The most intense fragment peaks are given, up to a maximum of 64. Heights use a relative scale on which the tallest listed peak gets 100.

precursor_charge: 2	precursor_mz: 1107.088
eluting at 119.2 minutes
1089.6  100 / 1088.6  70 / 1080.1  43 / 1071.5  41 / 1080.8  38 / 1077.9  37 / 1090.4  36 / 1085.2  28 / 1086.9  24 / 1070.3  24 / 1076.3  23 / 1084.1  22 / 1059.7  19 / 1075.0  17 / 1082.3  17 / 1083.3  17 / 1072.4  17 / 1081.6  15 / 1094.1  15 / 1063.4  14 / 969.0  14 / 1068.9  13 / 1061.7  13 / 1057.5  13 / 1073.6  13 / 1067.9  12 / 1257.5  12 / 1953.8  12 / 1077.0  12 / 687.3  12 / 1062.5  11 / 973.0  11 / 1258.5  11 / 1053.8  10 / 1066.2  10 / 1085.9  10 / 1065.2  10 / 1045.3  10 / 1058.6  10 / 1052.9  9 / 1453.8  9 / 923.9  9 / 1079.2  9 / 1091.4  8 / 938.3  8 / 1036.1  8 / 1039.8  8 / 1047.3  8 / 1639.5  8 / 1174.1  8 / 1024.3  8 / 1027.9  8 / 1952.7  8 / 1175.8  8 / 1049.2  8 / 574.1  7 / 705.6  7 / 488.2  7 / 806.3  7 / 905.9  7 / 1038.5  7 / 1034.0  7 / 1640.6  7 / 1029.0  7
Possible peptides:
1. (pyro)-QLDYAPATISVLEEIVGAVGGK (tentative, 60%)
Fragment assignments:
- y6, 488.2
- y11, 1071.5
- y13, 1257.5
- b5, 574.1
- y15-H2O, 1453.8
- b9-H2O, 938.3
- y11 isotope, 1072.4
- y13 isotope, 1258.5

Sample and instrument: Cleavage enzyme: trypsin. Acquired with CID fragmentation. Fragments were measured at unit resolution, so match them within 0.5 m/z.